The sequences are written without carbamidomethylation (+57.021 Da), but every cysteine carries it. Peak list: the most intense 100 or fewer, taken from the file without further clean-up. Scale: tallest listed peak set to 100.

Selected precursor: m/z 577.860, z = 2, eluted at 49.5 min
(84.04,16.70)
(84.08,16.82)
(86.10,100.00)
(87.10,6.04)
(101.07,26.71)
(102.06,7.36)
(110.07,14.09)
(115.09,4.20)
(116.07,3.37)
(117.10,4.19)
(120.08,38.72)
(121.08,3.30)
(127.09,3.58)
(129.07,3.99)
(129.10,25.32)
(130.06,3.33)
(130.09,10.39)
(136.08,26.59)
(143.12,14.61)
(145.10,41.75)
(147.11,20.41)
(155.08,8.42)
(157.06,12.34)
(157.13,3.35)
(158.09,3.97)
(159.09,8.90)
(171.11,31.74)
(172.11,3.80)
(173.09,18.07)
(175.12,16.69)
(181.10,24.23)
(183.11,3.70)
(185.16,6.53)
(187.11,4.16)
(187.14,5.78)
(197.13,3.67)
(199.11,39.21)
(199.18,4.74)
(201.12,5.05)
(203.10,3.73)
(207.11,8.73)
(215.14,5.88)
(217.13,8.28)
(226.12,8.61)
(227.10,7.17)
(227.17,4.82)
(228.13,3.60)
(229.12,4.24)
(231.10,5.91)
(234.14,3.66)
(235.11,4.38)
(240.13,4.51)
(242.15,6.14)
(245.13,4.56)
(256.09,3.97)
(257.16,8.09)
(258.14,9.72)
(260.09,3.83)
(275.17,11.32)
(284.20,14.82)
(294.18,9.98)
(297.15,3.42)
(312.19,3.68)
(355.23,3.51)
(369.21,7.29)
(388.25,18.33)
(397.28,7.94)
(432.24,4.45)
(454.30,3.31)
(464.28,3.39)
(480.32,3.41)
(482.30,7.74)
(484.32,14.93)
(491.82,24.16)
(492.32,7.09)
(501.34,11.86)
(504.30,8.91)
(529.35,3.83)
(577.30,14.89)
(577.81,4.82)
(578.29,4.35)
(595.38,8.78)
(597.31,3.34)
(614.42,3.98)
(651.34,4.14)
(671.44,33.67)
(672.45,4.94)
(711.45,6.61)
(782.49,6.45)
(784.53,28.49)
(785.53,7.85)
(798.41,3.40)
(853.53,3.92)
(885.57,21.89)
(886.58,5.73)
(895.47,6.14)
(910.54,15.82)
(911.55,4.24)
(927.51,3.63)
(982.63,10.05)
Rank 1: TAPTIGIILQK
Probability correct: 0.99
Also possible: none in contention
Mods: none
Chemical formula: C53H95N13O15
Bonds covered: 9 of 10
Organism: Phaeodactylum tricornutum
Precursor neutral mass: 1153.705 Da
Stretches of unproven order: T1-A2
Labelled peaks: 84.04 = imm. Q-NH3, 84.08 = imm. K-NH3, 86.10 = imm. L/I, 87.10 = imm. L/I M+1, 101.07 = imm. Q, 129.10 = y1-H2O, 130.09 = y1-NH3, 145.10 = a2, 147.11 = y1, 155.08 = b2-H2O, 173.09 = b2, 242.15 = a3, 257.16 = y2-H2O, 258.14 = y2-NH3, 275.17 = y2, 284.20 = internal IGI, 294.18 = internal PTI-H2O, 312.19 = internal PTI, 355.23 = internal ILQ, 369.21 = internal PTIG, 388.25 = y3, 397.28 = internal IGII, 482.30 = internal PTIGI, 491.82 = y9^2+, 492.32 = y9^2+ M+1, 501.34 = y4, 595.38 = internal PTIGII, 614.42 = y5, 671.44 = y6, 672.45 = y6 M+1, 784.53 = y7, 785.53 = y7 M+1, 885.57 = y8, 886.58 = y8 M+1, 982.63 = y9

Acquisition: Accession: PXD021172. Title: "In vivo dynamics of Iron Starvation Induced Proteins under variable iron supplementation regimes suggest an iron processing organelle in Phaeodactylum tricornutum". The sample was taken from Phaeodactylum tricornutum. Protease: trypsin. Measurements were performed with Q Exactive Plus as the instrument.